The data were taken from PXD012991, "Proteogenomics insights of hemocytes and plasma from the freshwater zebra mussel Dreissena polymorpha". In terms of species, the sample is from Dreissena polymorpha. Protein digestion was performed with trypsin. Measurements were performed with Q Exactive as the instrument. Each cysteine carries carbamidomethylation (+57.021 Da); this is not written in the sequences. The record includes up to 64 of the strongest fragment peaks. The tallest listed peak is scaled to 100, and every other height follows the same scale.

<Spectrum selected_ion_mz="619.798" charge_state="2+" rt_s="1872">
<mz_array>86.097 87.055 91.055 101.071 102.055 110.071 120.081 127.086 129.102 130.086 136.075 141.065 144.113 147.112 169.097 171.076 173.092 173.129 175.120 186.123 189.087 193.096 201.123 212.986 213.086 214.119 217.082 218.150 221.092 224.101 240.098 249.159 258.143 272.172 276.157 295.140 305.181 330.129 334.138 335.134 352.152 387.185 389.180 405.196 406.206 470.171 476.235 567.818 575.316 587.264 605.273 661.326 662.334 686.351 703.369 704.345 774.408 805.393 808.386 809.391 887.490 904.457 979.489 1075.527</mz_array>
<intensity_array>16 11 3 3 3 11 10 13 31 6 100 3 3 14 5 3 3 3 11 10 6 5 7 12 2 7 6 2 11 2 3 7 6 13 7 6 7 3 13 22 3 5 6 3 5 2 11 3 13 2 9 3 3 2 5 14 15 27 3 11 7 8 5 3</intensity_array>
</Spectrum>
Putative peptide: YGNVTVEAEEK
How sure: 99%
Modifications: none
Backbone bonds with an ion: 10 of 10
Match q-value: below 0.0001
Peak annotations: 136.075 = Imm-Y, 129.102 = y1-18, 805.393 = y7, 335.134 = b3, 147.112 = y1, 704.345 = y6, 221.092 = b2, 87.055 = Imm-N, 476.235 = y4, 186.123 = int. NV-28, 605.273 = y5, 904.457 = y8, 214.119 = int. NV, 276.157 = y2, 201.123 = int. VT, 130.086 = y1-17, 258.143 = y2-18, 193.096 = a2, 387.185 = y3-18, 102.055 = Imm-E, 330.129 = int. EAE, 1075.527 = y10, 405.196 = y3, 173.129 = int. VT-28, 587.264 = y5-18